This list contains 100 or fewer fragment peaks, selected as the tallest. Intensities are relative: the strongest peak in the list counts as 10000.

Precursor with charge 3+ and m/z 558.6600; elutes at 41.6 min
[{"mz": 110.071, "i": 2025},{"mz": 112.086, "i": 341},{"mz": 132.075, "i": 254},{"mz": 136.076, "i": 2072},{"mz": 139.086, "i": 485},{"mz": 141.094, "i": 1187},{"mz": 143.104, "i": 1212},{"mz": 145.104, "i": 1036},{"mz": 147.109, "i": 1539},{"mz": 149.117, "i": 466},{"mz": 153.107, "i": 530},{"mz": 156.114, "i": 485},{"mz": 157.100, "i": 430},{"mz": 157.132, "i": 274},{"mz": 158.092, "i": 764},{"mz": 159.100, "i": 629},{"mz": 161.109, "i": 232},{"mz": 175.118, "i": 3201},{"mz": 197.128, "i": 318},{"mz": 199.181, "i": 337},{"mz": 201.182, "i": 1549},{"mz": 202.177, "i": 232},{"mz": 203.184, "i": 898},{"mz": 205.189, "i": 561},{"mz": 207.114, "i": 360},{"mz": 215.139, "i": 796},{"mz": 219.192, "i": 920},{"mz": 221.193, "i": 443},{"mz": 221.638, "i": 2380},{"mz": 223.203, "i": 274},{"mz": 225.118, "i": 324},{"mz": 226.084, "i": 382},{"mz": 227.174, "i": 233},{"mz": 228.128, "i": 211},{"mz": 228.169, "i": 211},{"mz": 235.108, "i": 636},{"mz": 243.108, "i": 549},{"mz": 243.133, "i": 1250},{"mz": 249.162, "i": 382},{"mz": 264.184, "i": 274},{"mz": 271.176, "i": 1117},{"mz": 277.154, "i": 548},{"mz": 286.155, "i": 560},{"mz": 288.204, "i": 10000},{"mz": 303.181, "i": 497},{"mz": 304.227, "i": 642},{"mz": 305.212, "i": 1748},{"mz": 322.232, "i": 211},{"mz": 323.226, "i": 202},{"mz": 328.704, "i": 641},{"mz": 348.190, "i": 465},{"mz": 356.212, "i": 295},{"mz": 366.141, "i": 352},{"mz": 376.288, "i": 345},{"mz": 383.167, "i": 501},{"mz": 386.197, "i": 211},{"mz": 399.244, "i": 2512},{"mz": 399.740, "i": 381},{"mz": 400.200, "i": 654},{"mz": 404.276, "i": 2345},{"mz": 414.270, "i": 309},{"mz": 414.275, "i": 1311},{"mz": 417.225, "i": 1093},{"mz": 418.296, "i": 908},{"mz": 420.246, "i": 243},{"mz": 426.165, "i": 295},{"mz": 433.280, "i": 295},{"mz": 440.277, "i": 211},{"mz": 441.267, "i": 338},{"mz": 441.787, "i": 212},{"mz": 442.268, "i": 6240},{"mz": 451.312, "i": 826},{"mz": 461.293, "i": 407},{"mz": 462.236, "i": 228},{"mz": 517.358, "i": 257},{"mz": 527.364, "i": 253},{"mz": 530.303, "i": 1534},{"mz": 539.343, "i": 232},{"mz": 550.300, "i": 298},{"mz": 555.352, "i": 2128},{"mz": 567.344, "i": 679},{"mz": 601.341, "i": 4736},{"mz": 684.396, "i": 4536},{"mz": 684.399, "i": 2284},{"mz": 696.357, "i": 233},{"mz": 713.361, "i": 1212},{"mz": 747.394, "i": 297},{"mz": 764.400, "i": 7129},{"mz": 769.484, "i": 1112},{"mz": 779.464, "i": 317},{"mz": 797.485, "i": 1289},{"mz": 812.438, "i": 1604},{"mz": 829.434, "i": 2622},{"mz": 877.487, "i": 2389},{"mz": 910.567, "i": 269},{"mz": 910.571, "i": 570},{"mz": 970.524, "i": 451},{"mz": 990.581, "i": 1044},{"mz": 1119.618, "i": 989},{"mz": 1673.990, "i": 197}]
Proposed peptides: {"[iTRAQ8plex]-HLEIIYAINQR": "99%"}
Precursor error: +0.9 ppm
Cleavages seen: 10 of 10
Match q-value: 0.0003
Measured neutral mass: 1672.958 Da
Identified fragments:
110.071  H immonium
112.086  R-NH3 immonium
136.076  Y immonium
158.092  y(1)-NH3
175.118  y(1)
199.181  internal II-CO
207.114  internal YA-CO
215.139  internal LE-CO
221.638  b(1)(2+)
227.174  internal II
235.108  internal YA
243.108  internal NQ
243.133  internal LE
249.162  internal IY-CO
277.154  internal IY
286.155  y(2)-NH3
303.181  y(2)
305.212  intact tag
348.190  internal IYA
399.244  b(4)(2+)
400.200  y(3)-NH3
414.275  a(1)
417.225  y(3)
442.268  b(1)
462.236  internal YAIN
527.364  a(2)
530.303  y(4)
555.352  b(2)
601.341  y(5)
684.399  b(3)
764.400  y(6)
769.484  a(4)
779.464  b(4)-H2O
797.485  b(4)
877.487  y(7)
910.567  b(5)
990.581  y(8)
1119.618  y(9)

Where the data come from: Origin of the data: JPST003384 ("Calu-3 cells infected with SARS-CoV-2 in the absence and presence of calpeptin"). Biological source: Homo sapiens. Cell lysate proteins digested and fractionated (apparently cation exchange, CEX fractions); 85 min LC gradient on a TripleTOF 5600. The sample: strain: Calu-3; material: cells. Proteolysis: trypsin. Mass spectrometer: TripleTOF 5600.